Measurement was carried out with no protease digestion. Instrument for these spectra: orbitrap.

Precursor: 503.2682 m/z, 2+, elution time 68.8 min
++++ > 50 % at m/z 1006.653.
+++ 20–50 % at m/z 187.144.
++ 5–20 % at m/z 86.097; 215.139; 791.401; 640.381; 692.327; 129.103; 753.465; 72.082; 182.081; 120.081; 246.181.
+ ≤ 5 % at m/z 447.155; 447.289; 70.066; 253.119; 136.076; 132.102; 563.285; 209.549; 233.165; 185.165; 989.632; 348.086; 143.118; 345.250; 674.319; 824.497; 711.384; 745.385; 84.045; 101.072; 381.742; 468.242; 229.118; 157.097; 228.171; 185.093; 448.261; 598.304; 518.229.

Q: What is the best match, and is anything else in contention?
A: TLVEDCVKV
Assignment confidence: 0.99
Next best: nothing close

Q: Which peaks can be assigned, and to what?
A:
ion	m/z
y2	246.181
y3	345.250
y4	448.261
y5	563.285
y6	692.327
y7	791.401
b2	215.139
y2-H2O	228.171
y6-H2O	674.319
a2	187.144
internal EDC	348.086
internal VEDC	447.155
imm V	72.082
imm E-H2O	84.045
imm L/I	86.097

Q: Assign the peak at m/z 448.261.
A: m/z 448.261 = y4; the last 4 residues (CVKV), charge 1+.

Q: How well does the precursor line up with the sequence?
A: m/z (calc) = 503.2679; error = +0.6 ppm.

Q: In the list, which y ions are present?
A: y2, y3, y4, y5, y6 and y7.